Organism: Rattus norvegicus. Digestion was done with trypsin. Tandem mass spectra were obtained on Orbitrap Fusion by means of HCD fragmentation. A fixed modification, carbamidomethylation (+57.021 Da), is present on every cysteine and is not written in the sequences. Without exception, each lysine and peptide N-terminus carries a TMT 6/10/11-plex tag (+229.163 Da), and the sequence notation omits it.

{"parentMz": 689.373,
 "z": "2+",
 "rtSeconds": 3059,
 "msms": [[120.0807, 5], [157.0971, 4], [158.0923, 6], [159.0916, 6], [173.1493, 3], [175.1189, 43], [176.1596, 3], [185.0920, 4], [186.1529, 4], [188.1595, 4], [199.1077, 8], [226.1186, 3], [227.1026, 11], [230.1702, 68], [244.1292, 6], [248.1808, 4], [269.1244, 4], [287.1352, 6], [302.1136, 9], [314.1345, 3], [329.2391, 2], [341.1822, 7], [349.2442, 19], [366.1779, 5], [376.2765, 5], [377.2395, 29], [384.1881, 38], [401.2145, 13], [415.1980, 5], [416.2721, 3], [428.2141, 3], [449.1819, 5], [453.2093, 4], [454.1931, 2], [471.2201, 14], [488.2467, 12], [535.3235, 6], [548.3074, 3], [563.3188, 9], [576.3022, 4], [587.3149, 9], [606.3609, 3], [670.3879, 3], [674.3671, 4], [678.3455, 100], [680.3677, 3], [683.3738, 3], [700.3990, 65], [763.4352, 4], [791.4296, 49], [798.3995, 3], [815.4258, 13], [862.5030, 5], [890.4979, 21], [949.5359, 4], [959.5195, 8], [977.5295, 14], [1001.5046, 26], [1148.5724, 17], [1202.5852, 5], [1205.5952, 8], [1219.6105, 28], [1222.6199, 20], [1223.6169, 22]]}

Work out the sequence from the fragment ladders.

The neutral mass of the precursor (m/z 689.373, 2+) is 1376.731 Da.

Starting from water plus a proton (19.018), the y series reads from the C-terminus:
y1 175.1189: +156.1011 = R
y3 401.2145: +226.0956 = a mass that would fit E + P
y4 488.2467: +87.0322 = S
y5 587.3149: +99.0682 = V
y6 700.3990: +113.0841 = L/I
y7 815.4258: +115.0268 = D
y8 1001.5046: +186.0788 = W
From the final y ion to the whole peptide (MH+): 376.23 = F with the terminal +229.16

Start at 1.007 (a proton) and follow the b series from the N-terminus:
b1 377.2395: +376.2322 = F with the terminal +229.16
b2 563.3188: +186.0793 = W
b3 678.3455: +115.0267 = D
b4 791.4296: +113.0841 = L/I
b5 890.4979: +99.0683 = V
b6 977.5295: +87.0316 = S
How far from the last b ion to MH+ minus water? 382.20 = unidentified residues

What the steps support is FWDLVS(226.0956 Da)R; they leave the rest open. Each L may be isoleucine.

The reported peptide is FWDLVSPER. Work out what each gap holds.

226.0956: PE, 226.095 by calculation
The peptide's calculated mass is 1376.729 Da.

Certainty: secure, 99%
Ion assignments: 175.12: y1, 401.21: y3, 488.25: y4, 587.31: y5, 700.40: y6, 815.43: y7, 1001.50: y8, 377.24: b1, 563.32: b2, 678.35: b3, 791.43: b4, 890.50: b5, 977.53: b6, 158.09: y1-NH3, 287.14: y2-NH3, 384.19: y3-NH3, 471.22: y4-NH3, 683.37: y6-NH3, 798.40: y7-NH3, 959.52: b6-H2O, 349.24: a1, 535.32: a2, 763.44: a4, 862.50: a5, 949.54: a6, 680.37: p-H2O^2, 157.10: internal SP-CO, 185.09: internal SP, 199.11: internal PE-CO, 227.10: internal PE, 302.11: internal WD, 314.13: internal SPE, 415.20: internal WDL, 120.08: imm F, 159.09: imm W, 230.17: whole tag